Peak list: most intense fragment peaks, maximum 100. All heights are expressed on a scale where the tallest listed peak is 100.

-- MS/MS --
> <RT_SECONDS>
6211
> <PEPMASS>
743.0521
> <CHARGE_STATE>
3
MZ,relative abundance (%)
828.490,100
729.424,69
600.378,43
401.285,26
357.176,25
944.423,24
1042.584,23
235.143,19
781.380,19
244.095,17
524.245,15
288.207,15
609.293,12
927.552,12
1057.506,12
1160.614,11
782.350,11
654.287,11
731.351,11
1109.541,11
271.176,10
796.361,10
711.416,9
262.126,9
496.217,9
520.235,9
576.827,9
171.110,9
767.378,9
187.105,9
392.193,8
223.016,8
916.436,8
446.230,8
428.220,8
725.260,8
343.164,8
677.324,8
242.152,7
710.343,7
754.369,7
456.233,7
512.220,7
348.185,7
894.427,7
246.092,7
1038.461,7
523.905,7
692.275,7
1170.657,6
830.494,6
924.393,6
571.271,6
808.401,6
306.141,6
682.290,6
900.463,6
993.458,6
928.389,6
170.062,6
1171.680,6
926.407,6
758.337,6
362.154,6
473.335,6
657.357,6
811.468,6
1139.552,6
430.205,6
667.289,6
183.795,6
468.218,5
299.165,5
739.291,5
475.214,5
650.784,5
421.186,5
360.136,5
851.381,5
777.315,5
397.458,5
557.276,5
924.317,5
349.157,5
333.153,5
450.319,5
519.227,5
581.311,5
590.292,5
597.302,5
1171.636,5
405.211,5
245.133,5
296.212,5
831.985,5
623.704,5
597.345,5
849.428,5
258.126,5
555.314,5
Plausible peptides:
1) YVWGGFAYLQDVVEQAIIR (firm, 99%)
Theoretical neutral mass: 2226.1473 Da
Bonds covered: 9 of 18
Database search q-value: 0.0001
Neutral mass: 2226.134 Da
Residues the ladder does not order: Y1-Y8, Q15-A16, I18-R19
What each peak is: 828.490 y7; 729.424 y6; 600.378 y5; 401.285 y3; 357.176 int(LQD); 944.423 b8; 1042.584 y9; 235.143 a2; 288.207 y2; 927.552 y8; 1057.506 b9; 271.176 y2-NH3; 711.416 y6-H2O; 520.235 int(YLQD); 576.827 y10-H2O(2+); 916.436 a8; 1170.657 y10; 926.407 b8-H2O; 811.468 y7-NH3; 333.153 int(GGFA); 405.211 int(YLQ); 245.133 b2-H2O

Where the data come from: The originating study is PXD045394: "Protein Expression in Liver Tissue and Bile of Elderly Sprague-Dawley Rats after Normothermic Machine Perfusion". Organism(s): Rattus norvegicus. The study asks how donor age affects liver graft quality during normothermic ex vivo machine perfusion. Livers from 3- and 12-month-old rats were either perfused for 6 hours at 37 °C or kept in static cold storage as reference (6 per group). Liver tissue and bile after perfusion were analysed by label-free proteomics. Liver tissue homogenized and lyophilized; bile after 6 h perfusion; FASP digestion and desalting; nanoHPLC (UltiMate 3000) coupled to ESI-QTOF Impact II; ProteinScape label-free quantification, emPAI for bile. Sample details: strain: Sprague-Dawley; material: liver tissue. The digest was prepared with trypsin. The instrument used was impact II.